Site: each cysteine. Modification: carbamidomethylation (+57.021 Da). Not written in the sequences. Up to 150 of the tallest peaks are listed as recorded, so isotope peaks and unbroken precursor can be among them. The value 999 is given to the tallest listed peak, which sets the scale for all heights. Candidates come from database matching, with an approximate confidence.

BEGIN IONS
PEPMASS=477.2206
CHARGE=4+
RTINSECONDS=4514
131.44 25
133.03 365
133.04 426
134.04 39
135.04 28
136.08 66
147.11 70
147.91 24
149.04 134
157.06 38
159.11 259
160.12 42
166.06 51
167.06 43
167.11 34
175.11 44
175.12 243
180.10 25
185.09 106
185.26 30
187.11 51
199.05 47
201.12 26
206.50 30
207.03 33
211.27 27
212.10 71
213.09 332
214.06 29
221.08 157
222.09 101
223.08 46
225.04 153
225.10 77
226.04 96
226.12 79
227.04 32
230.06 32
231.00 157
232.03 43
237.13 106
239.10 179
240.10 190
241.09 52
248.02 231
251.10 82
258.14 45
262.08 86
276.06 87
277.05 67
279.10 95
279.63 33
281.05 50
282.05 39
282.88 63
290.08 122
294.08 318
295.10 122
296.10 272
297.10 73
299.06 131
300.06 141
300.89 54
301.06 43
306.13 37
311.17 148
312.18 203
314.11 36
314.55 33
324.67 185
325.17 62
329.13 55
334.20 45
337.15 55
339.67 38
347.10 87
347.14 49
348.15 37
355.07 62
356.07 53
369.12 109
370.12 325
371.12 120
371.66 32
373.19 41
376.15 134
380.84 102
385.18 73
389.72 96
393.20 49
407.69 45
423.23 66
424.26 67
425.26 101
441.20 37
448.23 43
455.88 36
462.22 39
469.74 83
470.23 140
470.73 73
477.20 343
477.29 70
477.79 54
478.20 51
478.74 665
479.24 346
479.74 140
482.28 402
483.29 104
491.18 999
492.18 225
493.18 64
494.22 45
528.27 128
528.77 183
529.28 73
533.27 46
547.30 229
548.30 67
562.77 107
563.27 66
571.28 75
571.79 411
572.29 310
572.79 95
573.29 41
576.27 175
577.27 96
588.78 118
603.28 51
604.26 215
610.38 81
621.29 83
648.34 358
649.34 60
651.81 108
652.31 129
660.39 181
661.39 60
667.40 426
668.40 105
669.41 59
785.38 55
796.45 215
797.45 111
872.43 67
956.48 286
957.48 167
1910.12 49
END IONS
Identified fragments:
y1	175.12
y2	312.18
y3	425.26
y4	482.28
y5	610.38
y6	667.40
y6++	334.20
y7	796.45
y8	956.48
y9++	528.27
y10++	571.79
y11++	651.81
b2	213.09
b3	376.15
b4	491.18
b5	604.26
y7-H2O++	389.72
y8-H2O++	469.74
y8-NH3++	470.23
a2	185.09
a5	576.27
int CSV-H2O	329.13
int CEG	347.10
int CSV	347.14
imm C(cam)	133.04
imm Y	136.08
imm C(cam) isotope	134.04
y8-NH3++ isotope	470.73
y4 isotope	483.29
b4 isotope	492.18
b4 2nd isotope	493.18
y10++ isotope	572.29
y10++ 2nd isotope	572.79
y10++ 3rd isotope	573.29
a5 isotope	577.27
y11++ isotope	652.31
y6 isotope	668.40
y6 2nd isotope	669.41
y7 isotope	797.45
y8 isotope	957.48
Possible peptides:
1. PDYDLCSVCEGKGLHR (confidence 0.99)
Mods: only the fixed ones | Formula: C79H124N24O27S2 | Calculated monoisotopic mass: 1904.8509 Da | Precursor error: +1.2 ppm | Intensity explained: 40% | Cleavages seen: 14 of 15 | Neutral mass: 1904.853 Da | Specificity: one end was not made by the enzyme | Order not fixed by the main ion series: P1-D2

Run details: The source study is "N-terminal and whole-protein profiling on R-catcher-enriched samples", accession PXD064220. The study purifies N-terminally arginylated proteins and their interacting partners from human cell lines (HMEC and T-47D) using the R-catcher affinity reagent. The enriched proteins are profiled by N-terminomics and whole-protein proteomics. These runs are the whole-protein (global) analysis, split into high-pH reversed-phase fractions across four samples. The sample: organism: Homo sapiens; material: cell line lysate, R-catcher-enriched proteins; treatment: R-catcher pull-down (N-terminal arginylation binder); extract: whole-protein tryptic digest, high-pH RPLC fractionated; fraction: high-pH fraction 10. The digesting enzyme was trypsin. Mass spectrometer Q Exactive, fragmentation HCD.